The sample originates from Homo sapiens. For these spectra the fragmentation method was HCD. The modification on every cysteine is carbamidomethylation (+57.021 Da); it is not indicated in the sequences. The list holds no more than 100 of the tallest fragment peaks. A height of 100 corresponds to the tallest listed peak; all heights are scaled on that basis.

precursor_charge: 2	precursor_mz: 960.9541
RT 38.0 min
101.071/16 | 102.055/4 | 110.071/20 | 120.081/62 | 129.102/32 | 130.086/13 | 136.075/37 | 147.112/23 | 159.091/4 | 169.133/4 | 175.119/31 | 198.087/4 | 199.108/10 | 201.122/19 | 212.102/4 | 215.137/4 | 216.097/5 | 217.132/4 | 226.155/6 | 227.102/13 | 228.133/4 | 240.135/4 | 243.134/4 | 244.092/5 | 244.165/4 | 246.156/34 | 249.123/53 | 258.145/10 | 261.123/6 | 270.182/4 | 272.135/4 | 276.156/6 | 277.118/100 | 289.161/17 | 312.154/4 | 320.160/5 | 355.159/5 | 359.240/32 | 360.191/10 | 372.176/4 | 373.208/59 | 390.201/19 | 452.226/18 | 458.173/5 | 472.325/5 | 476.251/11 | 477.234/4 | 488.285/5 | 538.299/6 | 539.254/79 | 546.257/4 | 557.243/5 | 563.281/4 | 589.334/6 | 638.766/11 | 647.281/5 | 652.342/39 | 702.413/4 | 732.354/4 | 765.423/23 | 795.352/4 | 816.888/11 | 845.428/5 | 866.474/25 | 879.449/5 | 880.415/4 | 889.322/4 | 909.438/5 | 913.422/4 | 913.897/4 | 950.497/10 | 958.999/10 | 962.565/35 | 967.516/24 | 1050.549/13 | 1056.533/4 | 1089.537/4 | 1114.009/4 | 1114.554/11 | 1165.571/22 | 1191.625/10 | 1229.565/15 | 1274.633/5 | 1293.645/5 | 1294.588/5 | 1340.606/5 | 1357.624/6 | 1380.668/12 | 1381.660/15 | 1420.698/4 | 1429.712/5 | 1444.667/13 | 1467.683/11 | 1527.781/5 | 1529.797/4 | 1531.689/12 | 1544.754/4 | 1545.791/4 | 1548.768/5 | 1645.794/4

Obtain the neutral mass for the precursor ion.
1919.894 Da = 2 × (m/z − 1.00728).

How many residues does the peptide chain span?
Number of residues: 16.

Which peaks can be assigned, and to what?
imm(Q) at 101.071, imm(E) at 102.055, imm(F) at 120.081, imm(Y) at 136.075, y1 at 175.119, SQ-H2O internal at 198.087, LS internal at 201.122, TL internal at 215.137, SQ internal at 216.097, EL internal at 243.134, QD internal at 244.092, a2 at 249.123, y2-NH3 at 272.135, b2 at 277.118, y2 at 289.161, b3 at 390.201, y3 at 452.226, b4 at 477.234, y4 at 539.254, b5-H2O at 546.257, y5 at 652.342, y6 at 765.423, y7 at 866.474, y8-NH3 at 950.497, y8 at 967.516, y9-CH4SO at 1050.549, y9 at 1114.554, y10 at 1229.565, y11-CH4SO at 1293.645, y11-NH3 at 1340.606, y11 at 1357.624, y12-CH4SO at 1380.668, y12-CH4SO isotope at 1381.660, y12 at 1444.667, y13 at 1531.689

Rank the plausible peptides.
  FELSSQDM(+15.99)TTLLSYNR	0.99

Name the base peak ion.
The signal at m/z 277.118 is annotated b2: the first 2 residues (FE), charge 1+.

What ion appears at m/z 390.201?
The peak at m/z 390.201 belongs to b3, i.e. the first 3 residues (FEL), charge 1+.

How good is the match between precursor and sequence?
Theory gives m/z 960.9540; the error is then +0.1 ppm.